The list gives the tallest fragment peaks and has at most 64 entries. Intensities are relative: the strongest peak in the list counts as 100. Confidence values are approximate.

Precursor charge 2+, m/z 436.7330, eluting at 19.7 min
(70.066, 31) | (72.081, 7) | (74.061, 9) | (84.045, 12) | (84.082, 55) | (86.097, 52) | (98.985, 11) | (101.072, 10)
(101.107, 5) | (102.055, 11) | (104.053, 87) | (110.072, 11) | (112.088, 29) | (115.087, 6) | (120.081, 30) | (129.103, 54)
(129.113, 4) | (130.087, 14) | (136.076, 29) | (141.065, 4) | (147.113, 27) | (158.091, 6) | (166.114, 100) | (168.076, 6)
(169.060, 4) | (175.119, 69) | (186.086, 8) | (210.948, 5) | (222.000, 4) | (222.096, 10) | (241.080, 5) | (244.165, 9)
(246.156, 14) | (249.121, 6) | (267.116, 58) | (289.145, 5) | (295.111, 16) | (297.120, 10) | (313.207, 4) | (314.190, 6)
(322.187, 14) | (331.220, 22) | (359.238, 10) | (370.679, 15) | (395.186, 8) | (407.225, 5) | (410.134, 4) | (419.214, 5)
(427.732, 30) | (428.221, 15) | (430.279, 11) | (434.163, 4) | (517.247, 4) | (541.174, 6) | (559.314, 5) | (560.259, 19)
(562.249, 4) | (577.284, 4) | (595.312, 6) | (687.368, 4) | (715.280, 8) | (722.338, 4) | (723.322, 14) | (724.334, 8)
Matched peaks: 175.119 -> y1 | 86.097 -> imm L/I | 427.732 -> precursor-H2O^2 | 112.088 -> imm R-NH3 | 428.221 -> precursor-NH3^2 | 246.156 -> y2 | 84.045 -> imm E-H2O | 102.055 -> imm E | 430.279 -> y4 | 101.072 -> a1 | 359.238 -> y3 | 297.120 -> b3-NH3 | 186.086 -> b2 | 168.076 -> b2-H2O | 158.091 -> a2 | 559.314 -> y5 | 129.113 -> imm R | 687.368 -> y6 | 169.060 -> b2-NH3
Ranking:
1) QGQEALAR (confidence 0.99)
Molecular formula: C35H61N13O13
Precursor mass error: +0.3 ppm
Share of listed intensity explained: 29%
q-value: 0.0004
From protein: Tubulin-specific chaperone C (TBCC, Q15814)
Residues: 112-119
Measured neutral mass: 871.451 Da
Order not shown by the fragments: Q1-G2

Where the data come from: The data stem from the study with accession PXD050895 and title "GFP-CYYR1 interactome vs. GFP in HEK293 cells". The analysed material came from Homo sapiens. Recorded for this sample: strain: HEK293; material: cell lysate; extract: GFP-Trap affinity pull-down. For digestion, trypsin was used. Mass spectrometer Q Exactive HF-X, fragmentation HCD.